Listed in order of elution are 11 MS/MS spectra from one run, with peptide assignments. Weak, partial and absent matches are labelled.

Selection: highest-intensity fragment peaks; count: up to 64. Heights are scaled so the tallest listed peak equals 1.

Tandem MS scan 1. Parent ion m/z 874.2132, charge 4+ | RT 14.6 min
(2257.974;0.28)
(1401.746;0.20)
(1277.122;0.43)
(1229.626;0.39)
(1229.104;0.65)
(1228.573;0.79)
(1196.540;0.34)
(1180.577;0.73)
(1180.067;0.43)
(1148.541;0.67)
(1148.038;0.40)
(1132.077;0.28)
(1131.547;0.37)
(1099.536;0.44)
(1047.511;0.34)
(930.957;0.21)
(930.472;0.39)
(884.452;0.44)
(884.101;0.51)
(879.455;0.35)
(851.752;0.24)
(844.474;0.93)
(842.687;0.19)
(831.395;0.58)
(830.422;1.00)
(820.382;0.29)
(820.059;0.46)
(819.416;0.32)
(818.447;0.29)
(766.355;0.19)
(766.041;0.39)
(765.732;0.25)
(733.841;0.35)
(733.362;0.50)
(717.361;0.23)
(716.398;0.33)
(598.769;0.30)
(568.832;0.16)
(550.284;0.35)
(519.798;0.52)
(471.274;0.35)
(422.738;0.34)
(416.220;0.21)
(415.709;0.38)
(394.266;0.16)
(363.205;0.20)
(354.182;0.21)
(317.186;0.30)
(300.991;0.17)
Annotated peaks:
m/z 879.455: y_8+
m/z 930.472: y_16++
m/z 1047.511: y_18++ +PH
m/z 1131.547: y_20++ +PA
m/z 1180.067: y_21++ +P
m/z 819.416: y_22+++ +P
m/z 1277.122: y_23++ +P
m/z 851.752: y_23+++
m/z 884.101: y_24+++ +P
m/z 716.398: b_7+
m/z 844.474: b_8+ +Q
m/z 422.738: b_8++
m/z 519.798: b_10++ +PP
m/z 363.205: internal PPPA
m/z 1180.577: y_21++ 13C
Top hit: KPPPAPQQPPPPPAPHPQQHPQQHPQNQAHGK
Confidence: highly likely, 90%

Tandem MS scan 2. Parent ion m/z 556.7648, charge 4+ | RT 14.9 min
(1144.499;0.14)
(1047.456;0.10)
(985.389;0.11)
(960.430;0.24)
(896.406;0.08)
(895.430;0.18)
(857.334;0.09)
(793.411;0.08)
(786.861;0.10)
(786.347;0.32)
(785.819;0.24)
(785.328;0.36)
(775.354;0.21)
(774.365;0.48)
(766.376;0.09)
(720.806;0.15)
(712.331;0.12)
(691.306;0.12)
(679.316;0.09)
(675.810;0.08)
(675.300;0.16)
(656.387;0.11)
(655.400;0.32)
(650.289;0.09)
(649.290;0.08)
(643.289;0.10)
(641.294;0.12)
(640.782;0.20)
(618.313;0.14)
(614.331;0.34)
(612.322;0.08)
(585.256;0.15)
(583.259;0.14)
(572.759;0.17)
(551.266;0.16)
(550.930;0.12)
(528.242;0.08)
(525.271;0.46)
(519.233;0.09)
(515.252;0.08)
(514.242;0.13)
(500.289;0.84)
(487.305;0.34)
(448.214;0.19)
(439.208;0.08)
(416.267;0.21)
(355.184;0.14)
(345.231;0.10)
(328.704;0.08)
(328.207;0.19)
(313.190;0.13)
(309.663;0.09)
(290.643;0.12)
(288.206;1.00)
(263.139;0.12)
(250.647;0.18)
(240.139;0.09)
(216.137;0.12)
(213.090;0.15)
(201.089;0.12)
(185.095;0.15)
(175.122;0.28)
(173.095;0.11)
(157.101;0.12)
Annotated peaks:
m/z 175.122: y_1+ +R
m/z 345.231: y_3+ +AV
m/z 416.267: y_4+ +A
m/z 487.305: y_5+ +A
m/z 655.400: y_7+ +PA
m/z 328.207: y_7++
m/z 515.252: b_5+
m/z 640.782: b_12++
m/z 720.806: b_13++ +C(+57.02)
m/z 785.328: b_14++ +E
m/z 240.139: b_2-H2O+
m/z 185.095: b_3-H2O++
m/z 313.190: internal AAAV
Top hit: KEEAGAGEQHQDC(+57.02)EPAAAAVR
Confidence: highly likely, 90%

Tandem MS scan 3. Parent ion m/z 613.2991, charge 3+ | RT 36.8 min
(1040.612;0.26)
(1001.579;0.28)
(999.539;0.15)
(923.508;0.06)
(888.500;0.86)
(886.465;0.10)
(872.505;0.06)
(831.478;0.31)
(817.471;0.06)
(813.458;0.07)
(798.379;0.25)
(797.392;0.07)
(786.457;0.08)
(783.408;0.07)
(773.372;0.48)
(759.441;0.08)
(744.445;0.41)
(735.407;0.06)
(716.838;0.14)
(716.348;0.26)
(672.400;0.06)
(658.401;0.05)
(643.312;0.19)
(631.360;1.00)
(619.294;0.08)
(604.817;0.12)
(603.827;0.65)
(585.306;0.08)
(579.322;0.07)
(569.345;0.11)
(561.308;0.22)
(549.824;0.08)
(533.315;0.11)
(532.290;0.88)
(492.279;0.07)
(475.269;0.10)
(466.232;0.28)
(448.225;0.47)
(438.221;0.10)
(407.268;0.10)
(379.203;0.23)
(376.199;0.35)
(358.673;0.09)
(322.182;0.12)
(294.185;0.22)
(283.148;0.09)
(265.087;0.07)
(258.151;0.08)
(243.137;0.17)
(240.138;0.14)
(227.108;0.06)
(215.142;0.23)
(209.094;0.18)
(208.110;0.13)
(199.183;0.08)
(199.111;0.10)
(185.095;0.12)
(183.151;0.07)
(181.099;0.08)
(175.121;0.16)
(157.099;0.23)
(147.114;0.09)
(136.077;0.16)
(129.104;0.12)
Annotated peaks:
m/z 175.121: y_1+ +R
m/z 658.401: y_5+
m/z 786.457: y_6+ +Q
m/z 923.508: y_7+ +H
m/z 643.312: y_10++ +SC(+57.02)D
m/z 716.838: y_11++ +F
m/z 798.379: y_12++ +Y
m/z 243.137: b_2+ +LE
m/z 215.142: a_2+
m/z 136.077: imm. Y
Top hit: LEYFSC(+57.02)DHQELLQR
Confidence: highly likely, 90%

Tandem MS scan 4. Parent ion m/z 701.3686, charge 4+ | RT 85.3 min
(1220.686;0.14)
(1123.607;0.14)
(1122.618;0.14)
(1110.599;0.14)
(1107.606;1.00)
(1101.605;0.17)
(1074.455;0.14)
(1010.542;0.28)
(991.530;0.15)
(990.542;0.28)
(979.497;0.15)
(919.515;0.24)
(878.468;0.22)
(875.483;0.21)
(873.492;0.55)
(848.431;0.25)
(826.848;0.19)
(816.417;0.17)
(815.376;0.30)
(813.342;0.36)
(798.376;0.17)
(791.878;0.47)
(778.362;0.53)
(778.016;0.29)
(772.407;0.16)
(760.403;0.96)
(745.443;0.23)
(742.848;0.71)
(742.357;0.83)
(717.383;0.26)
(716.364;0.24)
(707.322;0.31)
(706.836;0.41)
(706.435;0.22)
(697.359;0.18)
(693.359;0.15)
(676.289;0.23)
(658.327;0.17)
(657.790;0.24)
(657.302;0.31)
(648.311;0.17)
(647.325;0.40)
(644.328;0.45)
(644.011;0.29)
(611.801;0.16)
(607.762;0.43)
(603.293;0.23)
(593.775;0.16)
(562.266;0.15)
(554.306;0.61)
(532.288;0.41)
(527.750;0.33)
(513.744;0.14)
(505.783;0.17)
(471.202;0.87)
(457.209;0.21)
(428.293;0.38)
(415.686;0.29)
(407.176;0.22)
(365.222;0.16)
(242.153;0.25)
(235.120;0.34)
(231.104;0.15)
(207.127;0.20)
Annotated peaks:
m/z 532.288: y_6+
m/z 647.325: y_7+ +D
m/z 760.403: y_8+ +L
m/z 873.492: y_9+ +I
m/z 1010.542: y_10+ +H
m/z 505.783: y_10++
m/z 1107.606: y_11+ +P
m/z 554.306: y_11++
m/z 1220.686: y_12+ +L
m/z 745.443: y_15++ +VAV
m/z 676.289: b_5+
m/z 813.342: b_6+ +H
m/z 407.176: b_6++
m/z 471.202: b_7++ +Q
m/z 527.750: b_8++ +L
m/z 607.762: b_9++ +C(+57.02)
m/z 657.302: b_10++ +V
m/z 706.836: b_11++ +V
m/z 742.357: b_12++ +A
m/z 791.878: b_13++ +V
m/z 848.431: b_14++ +L
m/z 207.127: internal PH-CO
m/z 235.120: internal PH
m/z 242.153: internal QL
Top hit: RTC(+57.02)EEHQLC(+57.02)VVAVLPHILDTGAAGR
Confidence: almost certain, 99%

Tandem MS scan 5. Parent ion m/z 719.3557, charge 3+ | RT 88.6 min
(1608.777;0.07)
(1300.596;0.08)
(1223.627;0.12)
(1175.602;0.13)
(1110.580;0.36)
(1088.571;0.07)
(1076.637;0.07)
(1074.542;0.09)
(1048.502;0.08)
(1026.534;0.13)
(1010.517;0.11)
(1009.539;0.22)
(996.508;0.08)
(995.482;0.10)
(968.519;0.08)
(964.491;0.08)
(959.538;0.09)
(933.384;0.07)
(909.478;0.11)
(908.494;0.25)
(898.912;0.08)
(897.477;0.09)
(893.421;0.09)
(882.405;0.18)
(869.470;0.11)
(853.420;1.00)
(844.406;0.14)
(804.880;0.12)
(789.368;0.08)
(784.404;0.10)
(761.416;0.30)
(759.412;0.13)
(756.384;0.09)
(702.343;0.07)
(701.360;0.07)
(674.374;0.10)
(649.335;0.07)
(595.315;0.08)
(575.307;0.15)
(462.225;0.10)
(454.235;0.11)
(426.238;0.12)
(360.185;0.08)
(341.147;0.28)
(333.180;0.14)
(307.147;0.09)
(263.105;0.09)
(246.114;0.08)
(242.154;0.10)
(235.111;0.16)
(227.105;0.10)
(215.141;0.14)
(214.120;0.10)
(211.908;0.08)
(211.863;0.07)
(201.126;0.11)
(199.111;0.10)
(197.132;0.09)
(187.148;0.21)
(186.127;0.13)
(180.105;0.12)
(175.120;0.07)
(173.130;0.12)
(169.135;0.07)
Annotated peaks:
m/z 333.180: y_3+ +GEK
m/z 462.225: y_4+ +E
m/z 575.307: y_5+ +L
m/z 674.374: y_6+ +V
m/z 761.416: y_7+ +S
m/z 908.494: y_8+ +F
m/z 1009.539: y_9+ +T
m/z 1110.580: y_10+ +T
m/z 756.384: y_14++
m/z 246.114: b_3+ +SAS
m/z 933.384: b_10+
Top hit: SASLDNGGC(+57.02)ALTTFSVLEGEK
Confidence: highly likely, 90%

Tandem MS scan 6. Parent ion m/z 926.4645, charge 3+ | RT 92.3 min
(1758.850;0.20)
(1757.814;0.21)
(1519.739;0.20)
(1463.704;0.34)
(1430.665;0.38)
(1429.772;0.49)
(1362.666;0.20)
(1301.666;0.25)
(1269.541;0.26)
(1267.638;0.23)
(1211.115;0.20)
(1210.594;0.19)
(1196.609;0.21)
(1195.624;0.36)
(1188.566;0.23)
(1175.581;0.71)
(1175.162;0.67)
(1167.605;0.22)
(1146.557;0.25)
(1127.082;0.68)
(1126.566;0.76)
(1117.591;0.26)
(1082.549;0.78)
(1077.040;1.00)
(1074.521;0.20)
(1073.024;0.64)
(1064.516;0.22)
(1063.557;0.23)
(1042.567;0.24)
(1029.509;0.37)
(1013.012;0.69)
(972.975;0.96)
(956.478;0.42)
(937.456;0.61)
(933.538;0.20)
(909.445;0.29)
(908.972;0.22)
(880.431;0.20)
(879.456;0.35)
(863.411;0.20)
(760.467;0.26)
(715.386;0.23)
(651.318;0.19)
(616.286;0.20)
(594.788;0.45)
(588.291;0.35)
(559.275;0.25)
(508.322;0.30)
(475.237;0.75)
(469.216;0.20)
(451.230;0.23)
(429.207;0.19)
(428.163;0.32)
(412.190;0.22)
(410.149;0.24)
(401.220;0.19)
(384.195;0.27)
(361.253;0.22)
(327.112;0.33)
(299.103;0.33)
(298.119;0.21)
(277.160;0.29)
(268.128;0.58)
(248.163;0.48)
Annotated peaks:
m/z 248.163: y_2+ +TK
m/z 508.322: y_4+ +FI
m/z 1082.549: y_10+
m/z 1195.624: y_11+ +I
m/z 880.431: y_16++
m/z 937.456: y_18++ +GG
m/z 972.975: y_19++ +A
m/z 1029.509: y_20++ +I
m/z 1073.024: y_21++ +S
m/z 1146.557: y_22++ +F
m/z 429.207: b_5+
m/z 1064.516: y_10-H2O+
m/z 298.119: b_4-H2O+
m/z 299.103: b_4-NH3+
m/z 412.190: b_5-NH3+
Top hit: GNSGLGFSIAGGTDNPHIGDDSSIFITK
Confidence: highly likely, 90%

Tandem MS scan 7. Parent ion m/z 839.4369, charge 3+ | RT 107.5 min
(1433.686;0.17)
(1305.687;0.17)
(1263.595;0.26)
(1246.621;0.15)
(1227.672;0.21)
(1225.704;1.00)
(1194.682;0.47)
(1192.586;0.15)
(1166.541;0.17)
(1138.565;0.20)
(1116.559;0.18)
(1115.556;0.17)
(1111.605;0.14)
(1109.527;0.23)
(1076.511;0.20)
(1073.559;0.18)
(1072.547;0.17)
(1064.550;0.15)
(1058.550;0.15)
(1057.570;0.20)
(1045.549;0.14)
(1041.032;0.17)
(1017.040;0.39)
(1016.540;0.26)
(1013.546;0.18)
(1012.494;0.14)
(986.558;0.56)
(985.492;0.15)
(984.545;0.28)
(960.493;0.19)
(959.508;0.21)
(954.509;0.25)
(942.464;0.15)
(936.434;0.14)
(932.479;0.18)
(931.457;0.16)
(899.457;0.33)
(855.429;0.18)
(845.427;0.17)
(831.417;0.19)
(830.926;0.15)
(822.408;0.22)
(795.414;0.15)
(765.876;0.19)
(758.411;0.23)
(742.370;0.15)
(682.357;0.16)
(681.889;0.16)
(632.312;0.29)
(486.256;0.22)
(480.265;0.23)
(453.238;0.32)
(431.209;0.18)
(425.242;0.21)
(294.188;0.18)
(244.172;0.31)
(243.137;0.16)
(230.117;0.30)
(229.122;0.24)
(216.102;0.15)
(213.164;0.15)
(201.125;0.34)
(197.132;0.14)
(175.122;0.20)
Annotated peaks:
m/z 175.122: y_1+ +R
m/z 1166.541: y_9+
m/z 1263.595: y_10+ +P
m/z 632.312: y_10++
m/z 831.417: y_14++
m/z 480.265: b_5+
m/z 855.429: b_8+ +FDI
m/z 954.509: b_9+ +V
m/z 431.209: y_3-NH3+
m/z 822.408: y_14-H2O++
Top hit: IAAHSFDIVIADPPYLSEEC(+57.02)LR
Confidence: more likely than not, 65%
Alternative assignments: ETMRPSSRVALM(+15.99)VLC(+57.02)ETHRAR (less likely, 5%); anything else (less likely, 30%)
The evidence is split between these peptides.

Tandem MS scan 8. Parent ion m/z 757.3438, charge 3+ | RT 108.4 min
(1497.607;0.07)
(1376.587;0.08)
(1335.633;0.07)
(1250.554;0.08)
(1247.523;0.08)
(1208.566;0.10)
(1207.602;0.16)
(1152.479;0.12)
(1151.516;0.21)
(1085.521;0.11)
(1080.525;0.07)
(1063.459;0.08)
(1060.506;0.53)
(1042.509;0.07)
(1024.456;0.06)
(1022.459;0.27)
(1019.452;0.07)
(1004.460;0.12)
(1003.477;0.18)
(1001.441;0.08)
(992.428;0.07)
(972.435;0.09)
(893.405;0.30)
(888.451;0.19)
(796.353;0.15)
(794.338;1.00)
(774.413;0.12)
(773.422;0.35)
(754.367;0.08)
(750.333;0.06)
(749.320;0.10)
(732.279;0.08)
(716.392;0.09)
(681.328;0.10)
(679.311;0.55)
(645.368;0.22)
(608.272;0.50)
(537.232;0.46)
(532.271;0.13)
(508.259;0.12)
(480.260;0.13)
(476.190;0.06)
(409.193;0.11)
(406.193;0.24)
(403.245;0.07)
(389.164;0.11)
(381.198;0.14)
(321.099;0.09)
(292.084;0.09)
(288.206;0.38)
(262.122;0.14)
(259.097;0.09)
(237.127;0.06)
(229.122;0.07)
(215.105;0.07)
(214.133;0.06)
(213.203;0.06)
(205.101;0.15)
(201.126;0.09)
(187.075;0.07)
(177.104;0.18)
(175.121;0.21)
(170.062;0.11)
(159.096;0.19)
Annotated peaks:
m/z 175.121: y_1+ +R
m/z 288.206: y_2+ +I
m/z 532.271: y_4+ +ED
m/z 645.368: y_5+ +L
m/z 716.392: y_6+ +A
m/z 773.422: y_7+ +G
m/z 888.451: y_8+ +D
m/z 1003.477: y_9+ +D
m/z 1060.506: y_10+ +G
m/z 1335.633: y_13+ +GAF
m/z 292.084: b_2+ +MC(+57.02)
m/z 1063.459: b_9+
m/z 1497.607: b_13+
m/z 1042.509: y_10-H2O+
m/z 732.279: b_6-NH3+
m/z 159.096: imm. W
Top hit: MC(+57.02)INTEWGAFGDDGALEDIR
Confidence: almost certain, 99%

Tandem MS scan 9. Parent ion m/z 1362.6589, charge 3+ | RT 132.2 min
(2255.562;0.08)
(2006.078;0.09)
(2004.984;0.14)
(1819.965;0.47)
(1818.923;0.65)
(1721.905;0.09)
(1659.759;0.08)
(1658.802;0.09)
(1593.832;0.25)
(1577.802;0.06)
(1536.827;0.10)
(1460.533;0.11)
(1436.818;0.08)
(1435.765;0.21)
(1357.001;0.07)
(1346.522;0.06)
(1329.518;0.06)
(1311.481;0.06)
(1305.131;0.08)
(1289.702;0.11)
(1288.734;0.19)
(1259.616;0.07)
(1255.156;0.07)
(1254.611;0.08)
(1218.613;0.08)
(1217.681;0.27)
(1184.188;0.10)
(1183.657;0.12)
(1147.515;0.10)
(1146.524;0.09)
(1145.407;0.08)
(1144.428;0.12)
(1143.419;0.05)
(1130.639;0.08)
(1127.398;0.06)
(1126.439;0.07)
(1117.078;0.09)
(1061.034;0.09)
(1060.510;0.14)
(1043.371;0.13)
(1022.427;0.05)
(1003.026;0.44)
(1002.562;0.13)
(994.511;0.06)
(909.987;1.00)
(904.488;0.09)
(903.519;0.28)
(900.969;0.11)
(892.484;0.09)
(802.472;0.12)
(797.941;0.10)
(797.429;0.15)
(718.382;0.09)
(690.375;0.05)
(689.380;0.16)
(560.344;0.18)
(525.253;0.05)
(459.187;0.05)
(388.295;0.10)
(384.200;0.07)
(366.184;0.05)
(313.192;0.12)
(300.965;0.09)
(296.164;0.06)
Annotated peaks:
m/z 388.295: y_3+ +KLK
m/z 560.344: y_5+ +GD
m/z 689.380: y_6+ +E
m/z 802.472: y_7+ +L
m/z 903.519: y_8+ +T
m/z 1130.639: y_10+ +QV
m/z 1217.681: y_11+ +S
m/z 1288.734: y_12+ +A
m/z 1435.765: y_13+ +F
m/z 718.382: y_13++
m/z 1536.827: y_14+ +T
m/z 1593.832: y_15+ +G
m/z 797.429: y_15++
m/z 1721.905: y_16+ +Q
m/z 909.987: y_17++ +P
m/z 1003.026: y_18++ +W
m/z 1117.078: y_20++ +LD
m/z 1577.802: y_29++
m/z 313.192: b_3+ +QAI
m/z 1346.522: b_12+
m/z 900.969: y_17-H2O++
m/z 994.511: y_18-NH3++
m/z 296.164: b_3-NH3+
m/z 1043.371: b_9-NH3+
m/z 1143.419: b_10-H2O+
m/z 1144.428: b_10-NH3+
m/z 1329.518: b_12-NH3+
m/z 1460.533: b_13-NH3+
Top hit: QAIDDDC(+57.02)NQTGQMTAGFLDWPQGTFASQVTLEGDKLK
Confidence: almost certain, 99%

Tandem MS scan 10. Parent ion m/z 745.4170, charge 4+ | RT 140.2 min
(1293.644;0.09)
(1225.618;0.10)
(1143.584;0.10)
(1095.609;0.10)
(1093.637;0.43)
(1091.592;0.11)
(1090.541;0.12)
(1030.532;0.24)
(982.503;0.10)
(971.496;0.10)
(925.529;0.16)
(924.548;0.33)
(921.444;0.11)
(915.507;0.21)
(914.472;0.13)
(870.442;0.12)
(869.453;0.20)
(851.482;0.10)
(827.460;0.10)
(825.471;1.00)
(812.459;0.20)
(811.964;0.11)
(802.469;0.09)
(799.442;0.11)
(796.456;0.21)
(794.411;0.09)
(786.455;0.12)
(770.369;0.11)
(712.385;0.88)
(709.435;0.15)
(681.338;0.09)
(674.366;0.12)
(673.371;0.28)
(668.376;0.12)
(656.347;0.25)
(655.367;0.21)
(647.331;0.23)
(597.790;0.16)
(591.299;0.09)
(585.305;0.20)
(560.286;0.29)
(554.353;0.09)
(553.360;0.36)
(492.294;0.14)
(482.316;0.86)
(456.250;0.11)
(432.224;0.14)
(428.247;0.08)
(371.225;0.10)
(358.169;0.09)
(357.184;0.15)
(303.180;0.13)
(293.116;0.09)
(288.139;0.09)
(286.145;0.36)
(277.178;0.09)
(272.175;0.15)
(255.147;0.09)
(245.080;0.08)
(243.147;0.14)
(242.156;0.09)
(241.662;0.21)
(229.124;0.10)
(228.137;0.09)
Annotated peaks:
m/z 272.175: y_2+ +PR
m/z 482.316: y_4+ +PL
m/z 241.662: y_4++
m/z 553.360: y_5+ +A
m/z 277.178: y_5++
m/z 709.435: y_7+ +GV
m/z 796.456: y_8+ +S
m/z 1093.637: y_11+ +PSL
m/z 811.964: y_15++
m/z 286.145: b_3+ +LGD
m/z 585.305: b_5+ +LW
m/z 799.442: b_7+ +TL
m/z 914.472: b_8+ +D
m/z 255.147: y_2-NH3+
m/z 1225.618: b_11-H2O+
m/z 228.137: internal GVA
m/z 812.459: y_15++ 13C
Top hit: LGDLWTLDIDTLTWNKPSLSGVAPLPR
Confidence: highly likely, 90%

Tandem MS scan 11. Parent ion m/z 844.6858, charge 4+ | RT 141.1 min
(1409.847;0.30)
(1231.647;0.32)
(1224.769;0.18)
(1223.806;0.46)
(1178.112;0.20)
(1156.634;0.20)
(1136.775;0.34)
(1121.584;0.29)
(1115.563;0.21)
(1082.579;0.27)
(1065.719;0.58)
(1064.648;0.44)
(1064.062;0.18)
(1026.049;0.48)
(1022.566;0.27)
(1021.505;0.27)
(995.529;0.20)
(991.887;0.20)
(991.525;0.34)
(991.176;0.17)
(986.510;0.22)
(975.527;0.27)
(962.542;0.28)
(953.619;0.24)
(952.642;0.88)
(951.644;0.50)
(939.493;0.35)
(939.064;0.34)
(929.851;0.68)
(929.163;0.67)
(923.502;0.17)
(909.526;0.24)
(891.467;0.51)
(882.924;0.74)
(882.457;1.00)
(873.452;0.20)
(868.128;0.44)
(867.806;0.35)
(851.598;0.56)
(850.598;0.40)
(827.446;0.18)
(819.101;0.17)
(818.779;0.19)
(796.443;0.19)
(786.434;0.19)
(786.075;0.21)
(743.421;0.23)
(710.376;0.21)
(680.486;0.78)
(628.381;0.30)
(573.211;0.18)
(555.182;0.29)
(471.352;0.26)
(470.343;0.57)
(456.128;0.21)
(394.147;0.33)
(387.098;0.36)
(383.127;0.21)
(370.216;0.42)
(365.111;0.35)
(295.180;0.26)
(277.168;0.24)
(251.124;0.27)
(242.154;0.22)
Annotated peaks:
m/z 628.381: y_6+
m/z 986.510: y_9+ +DKD
m/z 1115.563: y_10+ +E
m/z 995.529: y_18++
m/z 1064.062: y_19++ +H
m/z 1121.584: y_20++ +D
m/z 1178.112: y_21++ +L
m/z 818.779: y_22+++ +V
m/z 891.467: y_24+++ +AF
m/z 929.163: y_25+++ +L
m/z 991.176: y_27+++ +SV
m/z 387.098: b_3-H2O+
Top hit: EDC(+57.02)SVLAFVLDHLLPHTQNAEDKDTPALAR
Confidence: highly likely, 90%

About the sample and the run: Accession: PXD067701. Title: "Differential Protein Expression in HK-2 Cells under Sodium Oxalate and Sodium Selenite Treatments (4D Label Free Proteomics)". Origin (species): Homo sapiens. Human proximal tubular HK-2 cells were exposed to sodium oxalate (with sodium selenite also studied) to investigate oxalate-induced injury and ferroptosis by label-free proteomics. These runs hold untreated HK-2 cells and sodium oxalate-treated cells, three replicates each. Conditions of this sample: strain: HK-2; material: cells; treatment: sodium oxalate. The digest was prepared with trypsin. Fragmentation was carried out by HCD, with Q Exactive as the instrument.